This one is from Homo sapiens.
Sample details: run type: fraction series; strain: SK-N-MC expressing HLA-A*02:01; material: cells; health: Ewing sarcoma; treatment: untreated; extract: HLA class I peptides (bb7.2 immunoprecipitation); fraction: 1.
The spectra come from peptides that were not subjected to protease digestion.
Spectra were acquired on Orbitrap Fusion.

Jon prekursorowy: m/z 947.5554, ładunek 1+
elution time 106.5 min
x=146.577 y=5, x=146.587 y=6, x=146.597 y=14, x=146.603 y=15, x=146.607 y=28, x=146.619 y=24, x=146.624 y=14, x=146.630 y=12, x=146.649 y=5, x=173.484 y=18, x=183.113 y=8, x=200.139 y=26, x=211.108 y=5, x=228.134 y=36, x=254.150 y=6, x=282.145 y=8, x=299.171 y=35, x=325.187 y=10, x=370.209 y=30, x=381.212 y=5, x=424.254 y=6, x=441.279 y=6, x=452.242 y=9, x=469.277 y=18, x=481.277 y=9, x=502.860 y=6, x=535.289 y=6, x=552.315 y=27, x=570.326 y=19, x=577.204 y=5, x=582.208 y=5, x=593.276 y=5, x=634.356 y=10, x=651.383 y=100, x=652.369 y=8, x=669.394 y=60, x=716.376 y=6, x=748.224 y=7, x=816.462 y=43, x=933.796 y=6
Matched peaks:
- 200.139: a2
- 228.134: b2
- 299.171: b3
- 370.209: b4
- 469.277: b5
- 552.315: b6-H2O
- 570.326: b6
- 651.383: b7-H2O
- 652.369: b7-NH3
- 669.394: b7
- 816.462: b8
Rank 1: NLAAVTVFL, very strong, 99%
PTMs: none
Chemical formula: C45H74N10O12
Calculated mass: 946.5488 Da
Intensity explained: 60%
Taxon: Homo sapiens
Observed mass: 946.548 Da
Order not shown by the fragments: N1-L2